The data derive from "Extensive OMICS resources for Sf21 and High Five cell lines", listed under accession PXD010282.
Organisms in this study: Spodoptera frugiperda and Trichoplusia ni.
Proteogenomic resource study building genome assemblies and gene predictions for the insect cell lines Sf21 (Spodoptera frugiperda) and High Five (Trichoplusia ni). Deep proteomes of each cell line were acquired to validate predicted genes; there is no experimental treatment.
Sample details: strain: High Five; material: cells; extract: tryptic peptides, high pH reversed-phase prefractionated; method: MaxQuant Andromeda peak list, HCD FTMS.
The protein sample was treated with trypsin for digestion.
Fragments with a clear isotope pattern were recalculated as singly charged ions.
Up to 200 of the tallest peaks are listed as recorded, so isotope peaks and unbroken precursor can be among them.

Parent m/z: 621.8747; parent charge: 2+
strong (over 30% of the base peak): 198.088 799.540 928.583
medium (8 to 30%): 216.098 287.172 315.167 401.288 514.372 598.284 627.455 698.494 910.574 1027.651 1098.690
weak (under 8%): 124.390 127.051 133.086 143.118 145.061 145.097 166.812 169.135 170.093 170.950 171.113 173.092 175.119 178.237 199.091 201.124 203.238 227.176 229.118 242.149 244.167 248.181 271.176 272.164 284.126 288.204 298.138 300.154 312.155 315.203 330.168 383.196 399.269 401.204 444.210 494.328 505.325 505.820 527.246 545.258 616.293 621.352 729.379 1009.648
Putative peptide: (+43.01)-TAVETAILLLR
P(correct): 90%
Mods: carbamylation on the N-terminus
Formula: C55H99N15O17
Calculated monoisotopic mass: 1241.7343 Da
Mass error: +0.4 ppm
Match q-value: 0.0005
Fragment matches: internal AV-CO at 143.118; b1 at 145.061; internal TA-CO at 145.097; internal AV at 171.113; internal TA at 173.092; y1 at 175.119; b2-H2O at 198.088; b2-H2O M+1 at 199.091; internal VE-CO at 201.124; b2 at 216.098; internal IL at 227.176; internal VE at 229.118; y2-NH3 at 271.176; a3 at 287.172; y2 at 288.204; internal AVE at 300.154; internal VET-H2O at 312.155; b3 at 315.167; internal VET at 330.168; internal AVET at 401.204; y3 at 401.288; b4 at 444.210; y9-H2O 2+ at 505.325; y9-NH3 2+ at 505.820; y4 at 514.372; b5-H2O at 527.246; b5 at 545.258; b6-H2O at 598.284; b6 at 616.293; y5 at 627.455; y6 at 698.494; b7 at 729.379; y7 at 799.540; y8-H2O at 910.574; y8 at 928.583; y9-H2O at 1009.648; y9 at 1027.651; y10 at 1098.690